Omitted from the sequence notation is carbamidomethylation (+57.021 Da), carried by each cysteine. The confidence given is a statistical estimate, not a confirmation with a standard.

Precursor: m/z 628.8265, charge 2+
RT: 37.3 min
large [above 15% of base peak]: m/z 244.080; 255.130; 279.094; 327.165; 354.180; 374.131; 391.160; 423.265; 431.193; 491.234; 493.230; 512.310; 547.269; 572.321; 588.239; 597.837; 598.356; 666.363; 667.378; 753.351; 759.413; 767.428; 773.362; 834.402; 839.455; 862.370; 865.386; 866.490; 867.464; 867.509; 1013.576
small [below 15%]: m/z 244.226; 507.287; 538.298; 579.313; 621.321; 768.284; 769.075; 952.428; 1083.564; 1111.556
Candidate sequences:
1. NEFVTKDYLK (very strong, 99%)
Modifications: none; Molecular formula: C58H89N13O18; Precursor error: -5.1 ppm; Explained intensity: 38%; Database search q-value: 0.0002; Observed mass: 1255.638 Da
Fragment matches:
y6	767.428
b3	391.160
y7	866.490
b3-NH3	374.131
b7	834.402
y3	423.265
y8	1013.576
b9-NH3²⁺	547.269
y8²⁺	507.287
y4	538.298

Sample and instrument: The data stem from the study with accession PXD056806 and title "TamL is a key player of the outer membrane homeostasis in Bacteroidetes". Sample from Flavobacterium johnsoniae. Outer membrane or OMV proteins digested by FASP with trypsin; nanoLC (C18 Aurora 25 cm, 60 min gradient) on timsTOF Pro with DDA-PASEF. The sample: medium: CYE medium. The digest was prepared with trypsin. MS used: timsTOF Pro.